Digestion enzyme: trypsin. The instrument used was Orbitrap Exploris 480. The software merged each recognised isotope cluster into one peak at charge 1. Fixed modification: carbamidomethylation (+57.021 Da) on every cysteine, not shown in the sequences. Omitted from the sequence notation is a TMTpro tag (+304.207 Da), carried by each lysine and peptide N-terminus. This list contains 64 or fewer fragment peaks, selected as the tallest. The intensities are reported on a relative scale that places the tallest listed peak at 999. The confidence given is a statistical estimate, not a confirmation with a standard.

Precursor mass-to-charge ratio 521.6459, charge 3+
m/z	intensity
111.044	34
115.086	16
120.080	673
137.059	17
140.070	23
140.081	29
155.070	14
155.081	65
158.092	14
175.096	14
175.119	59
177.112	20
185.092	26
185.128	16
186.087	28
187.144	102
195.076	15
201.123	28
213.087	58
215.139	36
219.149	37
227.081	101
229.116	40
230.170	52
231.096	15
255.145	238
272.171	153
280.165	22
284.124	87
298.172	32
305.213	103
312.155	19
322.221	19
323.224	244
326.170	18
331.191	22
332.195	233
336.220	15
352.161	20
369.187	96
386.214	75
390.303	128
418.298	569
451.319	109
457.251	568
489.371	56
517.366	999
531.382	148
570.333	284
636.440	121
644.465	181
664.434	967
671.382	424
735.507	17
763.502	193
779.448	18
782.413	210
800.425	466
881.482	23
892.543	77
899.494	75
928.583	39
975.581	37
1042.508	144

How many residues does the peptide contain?
11 residues long.

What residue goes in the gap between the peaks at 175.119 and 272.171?
Peak-to-peak difference 97.052; matches proline (P), residue mass 97.053.

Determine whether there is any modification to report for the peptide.
No modification to report.

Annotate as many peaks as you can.
175.119: y1, 272.171: y2, 386.214: y3, 457.251: y4, 570.333: y5, 671.382: y6, 800.425: y7, 899.494: y8, 418.298: b1, 517.366: b2, 664.434: b3, 763.502: b4, 892.543: b5, 158.092: y1-NH3, 255.145: y2-NH3, 369.187: y3-NH3, 782.413: y7-H2O, 881.482: y8-H2O, 975.581: b6-H2O, 390.303: a1, 489.371: a2, 636.440: a3, 735.507: a4, 185.128: internal-IA, 186.087: internal-AN, 187.144: internal-TI-CO, 201.123: internal-VE-CO, 213.087: internal-ET-H2O, 215.139: internal-TI, 229.116: internal-VE, 231.096: internal-ET, 120.080: immonium F, 305.213: cleaved tag

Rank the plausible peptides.
LVFVETIANPR
Confidence: 0.99

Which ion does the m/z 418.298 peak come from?
m/z 418.298 is due to b1, that is, the first residue (L), charge 1+.

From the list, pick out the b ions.
b1, b2, b3, b4 and b5.

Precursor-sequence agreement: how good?
The expected m/z is 521.6457, making the error +0.4 ppm.

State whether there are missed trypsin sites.
No, none.